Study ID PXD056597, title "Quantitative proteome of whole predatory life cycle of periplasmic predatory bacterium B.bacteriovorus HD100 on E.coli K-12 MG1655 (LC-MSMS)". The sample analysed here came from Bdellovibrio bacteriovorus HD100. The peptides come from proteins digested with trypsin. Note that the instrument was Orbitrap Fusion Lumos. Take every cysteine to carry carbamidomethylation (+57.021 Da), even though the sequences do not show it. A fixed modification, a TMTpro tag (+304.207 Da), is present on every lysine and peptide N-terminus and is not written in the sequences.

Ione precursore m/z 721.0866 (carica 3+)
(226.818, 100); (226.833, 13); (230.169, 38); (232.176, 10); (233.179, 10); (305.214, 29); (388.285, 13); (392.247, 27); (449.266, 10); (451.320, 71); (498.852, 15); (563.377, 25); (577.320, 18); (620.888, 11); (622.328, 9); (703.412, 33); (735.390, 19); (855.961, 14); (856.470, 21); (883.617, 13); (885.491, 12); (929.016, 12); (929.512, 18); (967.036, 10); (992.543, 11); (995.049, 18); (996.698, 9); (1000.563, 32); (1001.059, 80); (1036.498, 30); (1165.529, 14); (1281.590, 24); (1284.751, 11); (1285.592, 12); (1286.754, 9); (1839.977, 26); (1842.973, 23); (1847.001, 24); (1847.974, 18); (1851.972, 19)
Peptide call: SGQGTWDELKK, 0.99
Modifications: only the fixed ones
Formula: C78[13C]21H160N18[15N]6O28
Precursor mass error: +0.9 ppm
Share of listed intensity explained: 37%
Source protein: Uncharacterized protein (Bd3016, Q6MIX9)
Observed mass: 2160.238 Da
Residues whose order the peaks leave open: G4-T5
Assigned peaks:
451.320: y1+
883.617: y2+
996.698: y3+
498.852: y3++
563.377: y4++
620.888: y5++
885.491: y10++
392.247: b1+
449.266: b2+
577.320: b3+
735.390: b5+
1036.498: b7+
1165.529: b8+
855.961: b10++
305.214: tag ion
856.470: b10++ isotope